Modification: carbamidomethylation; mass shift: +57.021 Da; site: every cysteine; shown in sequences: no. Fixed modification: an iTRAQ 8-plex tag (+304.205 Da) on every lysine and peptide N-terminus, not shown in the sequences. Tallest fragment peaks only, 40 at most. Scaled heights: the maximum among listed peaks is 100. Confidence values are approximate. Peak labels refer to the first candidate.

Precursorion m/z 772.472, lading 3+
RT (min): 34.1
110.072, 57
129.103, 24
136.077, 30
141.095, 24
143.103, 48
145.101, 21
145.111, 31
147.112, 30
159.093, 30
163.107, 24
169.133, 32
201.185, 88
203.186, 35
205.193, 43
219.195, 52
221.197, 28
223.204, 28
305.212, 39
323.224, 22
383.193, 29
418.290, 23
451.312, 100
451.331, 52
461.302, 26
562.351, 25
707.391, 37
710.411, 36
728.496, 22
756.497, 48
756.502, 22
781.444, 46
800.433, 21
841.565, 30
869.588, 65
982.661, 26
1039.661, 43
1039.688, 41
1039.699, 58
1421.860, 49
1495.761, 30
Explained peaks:
  451.312 y1
  710.411 y3
  781.444 y4
  461.302 b1
  756.502 b4
  869.588 b5
  982.661 b6
  1039.688 b7
  1421.860 b11
  562.351 y2-NH3
  305.212 tag ion
Proposed peptides:
1) RPVVILGPVADIAMQK, probability 99%
Modifications: only the fixed ones
Chemical formula: C91[13C]14H183N27[15N]2O26S
Bond coverage: 9 of 15
Species: Felis catus
Precursor neutral mass: 2314.394 Da
Residues the ladder does not order: P2-V4, P8-D11, M14-Q15

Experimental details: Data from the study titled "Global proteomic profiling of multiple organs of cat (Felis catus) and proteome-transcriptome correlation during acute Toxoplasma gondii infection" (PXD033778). Sample species: Felis catus. Sample details: time: 7 days post-infection. Digestion protease: trypsin. Measurements were performed with TripleTOF 5600 as the instrument.